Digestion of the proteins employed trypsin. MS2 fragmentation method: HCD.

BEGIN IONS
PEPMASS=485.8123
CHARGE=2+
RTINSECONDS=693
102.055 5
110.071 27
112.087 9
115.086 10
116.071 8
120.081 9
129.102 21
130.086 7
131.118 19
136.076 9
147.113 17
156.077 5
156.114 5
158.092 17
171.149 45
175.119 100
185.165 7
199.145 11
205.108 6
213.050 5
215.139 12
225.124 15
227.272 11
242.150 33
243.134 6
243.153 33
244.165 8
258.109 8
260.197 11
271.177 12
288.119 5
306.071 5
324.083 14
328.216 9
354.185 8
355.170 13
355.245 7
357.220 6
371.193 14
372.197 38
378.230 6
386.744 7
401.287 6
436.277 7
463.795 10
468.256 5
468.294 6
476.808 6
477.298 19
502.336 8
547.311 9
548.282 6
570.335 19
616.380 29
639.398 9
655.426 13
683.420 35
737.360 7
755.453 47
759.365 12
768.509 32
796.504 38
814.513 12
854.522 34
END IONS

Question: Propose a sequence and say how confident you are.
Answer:
#1 VVRNTLLR	0.99

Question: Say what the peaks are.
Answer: {"175.119": "y1", "755.453": "y6-NH3", "171.149": "a2", "796.504": "b7", "372.197": "int. RNT", "683.420": "b6", "854.522": "y7-NH3", "768.509": "a7", "616.380": "y5", "477.298": "precursor-NH3^2", "570.335": "b5", "158.092": "y1-NH3", "655.426": "a6", "271.177": "y2-NH3", "215.139": "int. TL", "199.145": "b2", "112.087": "Imm-R-NH3", "502.336": "y4", "436.277": "y7^2", "386.744": "y6^2", "355.245": "b3", "378.230": "y6-NH3^2", "401.287": "y3", "476.808": "precursor-H2O^2"}

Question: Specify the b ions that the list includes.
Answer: b2, b3, b5, b6 and b7.